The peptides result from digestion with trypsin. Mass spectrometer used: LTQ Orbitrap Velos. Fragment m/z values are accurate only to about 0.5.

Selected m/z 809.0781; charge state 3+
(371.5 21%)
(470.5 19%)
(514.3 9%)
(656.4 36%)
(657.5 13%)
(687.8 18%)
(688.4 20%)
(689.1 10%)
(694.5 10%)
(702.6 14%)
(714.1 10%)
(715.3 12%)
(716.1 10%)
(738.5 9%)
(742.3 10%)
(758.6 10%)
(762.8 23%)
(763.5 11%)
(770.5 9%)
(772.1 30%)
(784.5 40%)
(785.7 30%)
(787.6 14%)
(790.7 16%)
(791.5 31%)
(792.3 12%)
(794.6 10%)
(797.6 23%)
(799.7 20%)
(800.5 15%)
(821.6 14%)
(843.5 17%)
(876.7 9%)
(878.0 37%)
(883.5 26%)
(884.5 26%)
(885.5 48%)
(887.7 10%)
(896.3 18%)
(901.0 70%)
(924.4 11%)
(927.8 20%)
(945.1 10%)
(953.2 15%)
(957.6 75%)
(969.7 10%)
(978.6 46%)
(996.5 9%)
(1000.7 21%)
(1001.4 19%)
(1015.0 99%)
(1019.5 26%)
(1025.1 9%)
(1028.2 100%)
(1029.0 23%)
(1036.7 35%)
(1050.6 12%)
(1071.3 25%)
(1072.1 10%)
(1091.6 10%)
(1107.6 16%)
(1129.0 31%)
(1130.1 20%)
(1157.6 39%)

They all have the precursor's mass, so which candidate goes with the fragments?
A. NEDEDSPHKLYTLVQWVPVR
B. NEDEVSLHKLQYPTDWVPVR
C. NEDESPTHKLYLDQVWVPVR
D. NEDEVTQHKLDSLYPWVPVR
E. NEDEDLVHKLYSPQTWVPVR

A.

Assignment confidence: 99%
Annotation: y(4) 470.5, y(5) 656.4, y(5) M+1 657.5, y(11)^2+ 687.8, b(12)^2+ 715.3, b(13)^2+ 772.1, y(6) 784.5, b(14)^2+ 821.6, y(7) 883.5, b(15)^2+ 885.5, b(8) 924.4, y(16)^2+ or b(16)-H2O^2+ 969.7, b(16)^2+ or y(8)-H2O 978.6, y(8) 996.5, b(17)^2+ 1028.2, y(18)^2+ 1091.6